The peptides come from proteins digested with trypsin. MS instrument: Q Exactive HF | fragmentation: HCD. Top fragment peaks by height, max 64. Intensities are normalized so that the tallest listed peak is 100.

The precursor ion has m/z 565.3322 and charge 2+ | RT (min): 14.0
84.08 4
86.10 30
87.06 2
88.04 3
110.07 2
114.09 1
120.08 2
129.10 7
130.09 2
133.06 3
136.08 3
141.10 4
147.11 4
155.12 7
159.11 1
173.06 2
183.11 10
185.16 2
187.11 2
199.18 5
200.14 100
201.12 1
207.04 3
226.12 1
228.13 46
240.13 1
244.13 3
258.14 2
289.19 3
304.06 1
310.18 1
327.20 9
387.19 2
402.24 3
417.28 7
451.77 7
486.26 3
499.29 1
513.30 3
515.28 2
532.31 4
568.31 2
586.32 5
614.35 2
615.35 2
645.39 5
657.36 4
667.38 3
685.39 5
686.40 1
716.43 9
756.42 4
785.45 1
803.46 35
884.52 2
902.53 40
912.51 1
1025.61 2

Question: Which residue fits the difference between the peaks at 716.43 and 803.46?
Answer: The difference is 87.03, which corresponds to serine (S), residue mass 87.03.

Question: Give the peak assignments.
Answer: y1 +K (147.11) | y3 +AA (289.19) | y4 +K (417.28) | y5 +D (532.31) | y6 +L (645.39) | y7 +A (716.43) | y8 +S (803.46) | y8(2+) (402.24) | y9 +V (902.53) | y9(2+) (451.77) | b2 +NI (228.13) | b3 +V (327.20) | b9 (912.51) | y1-H2O (129.10) | y1-NH3 (130.09) | y2-NH3 (201.12) | y5-NH3 (515.28) | y5-NH3(2+) (258.14) | y8-H2O (785.45) | y9-H2O (884.52) | b3-NH3 (310.18) | a1 (87.06) | a2 (200.14) | int. VS-CO (159.11) | int. VS (187.11) | int. DK (244.13) | int. SALD (387.19) | imm K-NH3 (84.08) | imm L/I (86.10) | imm D (88.04)

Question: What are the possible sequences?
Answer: NIVSALDKAAK
Assignment confidence: 99%

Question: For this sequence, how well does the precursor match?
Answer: With a calculated m/z of 565.3324, the error comes to -0.4 ppm.

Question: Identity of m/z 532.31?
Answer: Ion y5 is the peak at m/z 532.31: the last 5 residues (DKAAK), charge 1+.